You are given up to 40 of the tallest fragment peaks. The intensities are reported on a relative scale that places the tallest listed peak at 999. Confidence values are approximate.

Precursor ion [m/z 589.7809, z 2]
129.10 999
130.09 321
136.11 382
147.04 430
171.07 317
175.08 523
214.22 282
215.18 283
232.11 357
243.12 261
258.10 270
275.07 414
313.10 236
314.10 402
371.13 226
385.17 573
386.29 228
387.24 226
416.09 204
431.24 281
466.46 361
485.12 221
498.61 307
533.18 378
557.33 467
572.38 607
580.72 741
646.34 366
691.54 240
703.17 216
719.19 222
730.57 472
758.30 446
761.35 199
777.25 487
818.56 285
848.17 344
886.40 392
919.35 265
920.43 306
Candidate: QMAAMLEEQK, probability 99%
Mods: none
Elemental formula: C48H83N13O17S2
Calculated monoisotopic mass: 1177.5471 Da
Matched intensity: 34%
Bonds covered: 6 of 9
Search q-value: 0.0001
From protein: peptidylprolyl isomerase (fkbp15.L, A0A8J0THH7)
Taxon: Xenopus laevis
Fragment assignments: y1 147.04, y2 275.07, y5 646.34, y6 777.25, y7 848.17, y8 919.35, y2-NH3 258.10, b2-NH3 243.12, b3-H2O 313.10, b3-NH3 314.10, a2 232.11, y4 or b5 533.18, precursor-H2O 2+ 580.72

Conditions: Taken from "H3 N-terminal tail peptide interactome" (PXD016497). Taxonomy: Xenopus laevis. Enzyme: trypsin. Instrument: Orbitrap Fusion (fragmentation by HCD). Expect fragment mass errors of up to 0.5 m/z.